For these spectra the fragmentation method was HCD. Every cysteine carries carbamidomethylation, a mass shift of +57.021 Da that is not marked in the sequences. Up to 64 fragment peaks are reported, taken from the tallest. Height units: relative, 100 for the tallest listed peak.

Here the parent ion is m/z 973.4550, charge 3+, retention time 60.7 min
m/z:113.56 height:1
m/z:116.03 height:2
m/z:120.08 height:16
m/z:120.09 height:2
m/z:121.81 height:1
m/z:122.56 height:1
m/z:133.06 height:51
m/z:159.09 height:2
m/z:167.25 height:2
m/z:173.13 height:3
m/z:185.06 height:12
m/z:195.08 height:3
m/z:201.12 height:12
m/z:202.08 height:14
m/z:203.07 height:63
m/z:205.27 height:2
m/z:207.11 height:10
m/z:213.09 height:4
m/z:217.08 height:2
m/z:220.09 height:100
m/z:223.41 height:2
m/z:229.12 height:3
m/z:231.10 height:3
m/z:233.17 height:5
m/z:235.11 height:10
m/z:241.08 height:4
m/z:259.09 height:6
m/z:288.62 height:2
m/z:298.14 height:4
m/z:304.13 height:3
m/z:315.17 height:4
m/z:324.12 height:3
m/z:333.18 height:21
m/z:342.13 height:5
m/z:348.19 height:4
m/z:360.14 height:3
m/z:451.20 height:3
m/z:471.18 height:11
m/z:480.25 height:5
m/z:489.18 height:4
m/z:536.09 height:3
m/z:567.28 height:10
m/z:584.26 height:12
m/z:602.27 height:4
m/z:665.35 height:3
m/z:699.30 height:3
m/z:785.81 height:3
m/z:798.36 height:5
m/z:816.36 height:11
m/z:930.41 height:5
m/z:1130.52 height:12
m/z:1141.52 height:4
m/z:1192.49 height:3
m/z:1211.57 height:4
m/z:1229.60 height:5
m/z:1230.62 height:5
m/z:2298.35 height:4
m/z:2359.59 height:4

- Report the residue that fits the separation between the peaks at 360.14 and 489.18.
  The difference is 129.04, which corresponds to glutamate (E), residue mass 129.04.

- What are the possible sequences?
  ETEELDVNSLVESINSETQSFSFISN (prob. 99%)

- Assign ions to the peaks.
  y1-NH3 (116.03), imm. F (120.08), y1 (133.06), internal SL-CO (173.13), internal SL (201.12), y2-H2O (202.08), y2-NH3 (203.07), internal SF-CO (207.11), b2-H2O (213.09), internal ES (217.08), y2 (220.09), internal LD (229.12), b2 (231.10), internal SF (235.11), internal EE-H2O (241.08), internal EE (259.09), y3-H2O (315.17), y3 (333.18), b3-H2O (342.13), internal SFI (348.19), b3 (360.14), b4-H2O (471.18), y4 (480.25), b4 (489.18), y5 (567.28), b5-H2O (584.26), b5 (602.27), b7-H2O (798.36), b7 (816.36), b8 (930.41), b10 (1130.52), y10-H2O (1141.52), b11 (1229.60)